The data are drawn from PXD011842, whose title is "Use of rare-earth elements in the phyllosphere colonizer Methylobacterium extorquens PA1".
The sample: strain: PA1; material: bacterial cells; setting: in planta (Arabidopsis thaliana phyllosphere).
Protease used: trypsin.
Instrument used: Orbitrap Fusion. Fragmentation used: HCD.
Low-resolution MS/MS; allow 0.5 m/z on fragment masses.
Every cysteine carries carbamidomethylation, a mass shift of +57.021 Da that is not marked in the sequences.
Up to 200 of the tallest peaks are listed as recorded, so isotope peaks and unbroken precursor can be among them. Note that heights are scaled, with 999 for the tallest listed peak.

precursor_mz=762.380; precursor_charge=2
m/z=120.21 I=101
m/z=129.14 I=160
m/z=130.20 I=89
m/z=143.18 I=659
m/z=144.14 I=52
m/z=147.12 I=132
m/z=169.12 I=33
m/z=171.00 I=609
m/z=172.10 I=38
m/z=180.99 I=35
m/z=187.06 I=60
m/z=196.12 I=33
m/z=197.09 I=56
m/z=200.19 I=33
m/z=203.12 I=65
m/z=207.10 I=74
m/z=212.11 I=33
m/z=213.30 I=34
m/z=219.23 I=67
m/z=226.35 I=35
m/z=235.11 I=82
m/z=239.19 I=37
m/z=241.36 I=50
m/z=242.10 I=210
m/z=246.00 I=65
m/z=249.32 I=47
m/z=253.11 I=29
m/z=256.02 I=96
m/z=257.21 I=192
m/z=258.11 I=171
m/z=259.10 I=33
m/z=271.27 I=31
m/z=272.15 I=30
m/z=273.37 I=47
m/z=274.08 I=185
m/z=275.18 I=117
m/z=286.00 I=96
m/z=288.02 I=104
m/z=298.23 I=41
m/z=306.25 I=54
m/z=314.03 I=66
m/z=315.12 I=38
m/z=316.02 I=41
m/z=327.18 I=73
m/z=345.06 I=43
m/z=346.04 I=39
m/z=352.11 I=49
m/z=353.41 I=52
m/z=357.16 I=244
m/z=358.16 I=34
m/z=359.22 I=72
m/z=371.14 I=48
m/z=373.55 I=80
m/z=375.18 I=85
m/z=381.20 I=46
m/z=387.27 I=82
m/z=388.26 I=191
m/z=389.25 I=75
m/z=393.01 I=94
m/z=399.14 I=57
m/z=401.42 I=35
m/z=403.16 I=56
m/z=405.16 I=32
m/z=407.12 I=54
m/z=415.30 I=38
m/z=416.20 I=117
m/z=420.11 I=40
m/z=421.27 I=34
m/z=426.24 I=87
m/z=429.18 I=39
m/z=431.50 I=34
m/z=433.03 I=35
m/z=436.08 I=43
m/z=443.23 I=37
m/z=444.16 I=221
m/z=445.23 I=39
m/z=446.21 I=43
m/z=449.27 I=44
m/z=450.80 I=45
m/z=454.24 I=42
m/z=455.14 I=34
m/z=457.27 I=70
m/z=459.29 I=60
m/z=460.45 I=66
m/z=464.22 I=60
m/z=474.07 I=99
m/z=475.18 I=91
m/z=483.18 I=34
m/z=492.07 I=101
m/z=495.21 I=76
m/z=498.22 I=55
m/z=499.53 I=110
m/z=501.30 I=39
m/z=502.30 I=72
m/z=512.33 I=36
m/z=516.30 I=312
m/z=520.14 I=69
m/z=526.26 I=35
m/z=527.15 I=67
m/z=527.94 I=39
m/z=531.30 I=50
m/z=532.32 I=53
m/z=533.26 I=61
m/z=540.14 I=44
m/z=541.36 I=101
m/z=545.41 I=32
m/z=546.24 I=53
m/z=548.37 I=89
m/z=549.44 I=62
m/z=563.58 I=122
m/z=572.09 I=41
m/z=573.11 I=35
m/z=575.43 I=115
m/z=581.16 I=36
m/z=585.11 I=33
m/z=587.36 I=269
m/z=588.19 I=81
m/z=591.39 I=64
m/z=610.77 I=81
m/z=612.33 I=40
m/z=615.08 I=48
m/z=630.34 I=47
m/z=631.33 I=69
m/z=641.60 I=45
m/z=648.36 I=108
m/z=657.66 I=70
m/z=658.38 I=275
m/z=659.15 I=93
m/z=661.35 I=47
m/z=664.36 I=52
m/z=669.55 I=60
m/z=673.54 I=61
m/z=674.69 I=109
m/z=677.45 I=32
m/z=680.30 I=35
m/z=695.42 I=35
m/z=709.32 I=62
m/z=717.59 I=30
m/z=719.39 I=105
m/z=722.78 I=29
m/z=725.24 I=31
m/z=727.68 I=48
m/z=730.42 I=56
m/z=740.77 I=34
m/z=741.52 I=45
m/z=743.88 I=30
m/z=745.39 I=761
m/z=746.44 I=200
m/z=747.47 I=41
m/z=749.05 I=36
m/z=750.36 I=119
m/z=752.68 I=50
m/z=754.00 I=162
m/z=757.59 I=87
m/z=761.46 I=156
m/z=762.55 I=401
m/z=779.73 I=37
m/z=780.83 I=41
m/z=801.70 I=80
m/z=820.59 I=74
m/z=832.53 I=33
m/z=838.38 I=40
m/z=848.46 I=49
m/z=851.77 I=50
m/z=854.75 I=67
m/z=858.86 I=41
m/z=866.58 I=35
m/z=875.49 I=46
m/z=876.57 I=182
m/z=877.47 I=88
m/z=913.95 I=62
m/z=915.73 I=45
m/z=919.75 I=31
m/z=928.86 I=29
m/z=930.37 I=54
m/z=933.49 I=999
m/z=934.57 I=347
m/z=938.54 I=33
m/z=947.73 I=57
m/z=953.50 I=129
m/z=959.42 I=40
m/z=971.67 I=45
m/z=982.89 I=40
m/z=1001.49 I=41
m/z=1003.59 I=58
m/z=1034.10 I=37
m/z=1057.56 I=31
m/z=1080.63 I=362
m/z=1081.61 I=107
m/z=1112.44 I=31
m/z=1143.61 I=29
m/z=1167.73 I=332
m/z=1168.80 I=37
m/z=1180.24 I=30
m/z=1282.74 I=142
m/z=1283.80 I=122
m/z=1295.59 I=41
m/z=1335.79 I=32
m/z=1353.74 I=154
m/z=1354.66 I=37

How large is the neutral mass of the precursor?
Applying (m/z − 1.00728) × 2 yields 1522.745 Da.

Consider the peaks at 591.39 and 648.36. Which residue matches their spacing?
The match is glycine (G): gap 56.97, residue mass 57.02.

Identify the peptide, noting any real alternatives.
1) AVADSFGMSAAQLQK: 99%

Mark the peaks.
F immonium: 120.21
y1-H2O: 129.14
a2: 143.18
y1: 147.12
b2: 171.00
b3: 242.10
y2-H2O: 257.21
b4: 357.16
b4 isotope: 358.16
y7++: 373.55
y3: 388.26
a5: 416.20
b5-H2O: 426.24
b5: 444.16
b5 isotope: 445.23
y4: 516.30
y5: 587.36
y5 isotope: 588.19
b6: 591.39
b7-H2O: 630.34
b7: 648.36
y6: 658.38
y7: 745.39
y7 isotope: 746.44
b9-H2O: 848.46
y8: 876.57
y8 isotope: 877.47
y9: 933.49
y9 isotope: 934.57
y10: 1080.63
y10 isotope: 1081.61
y11: 1167.73
y11 isotope: 1168.80
y12: 1282.74
y12 isotope: 1283.80
y13: 1353.74
y13 isotope: 1354.66

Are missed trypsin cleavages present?
The peptide contains none.

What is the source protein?
Transcriptional regulator (BK022_20170, A0A1S1P221), residues 30 to 44 (other genes whose proteins hold it: 1).

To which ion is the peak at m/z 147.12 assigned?
The peak at m/z 147.12 belongs to y1, i.e. the last residue (K), charge 1+.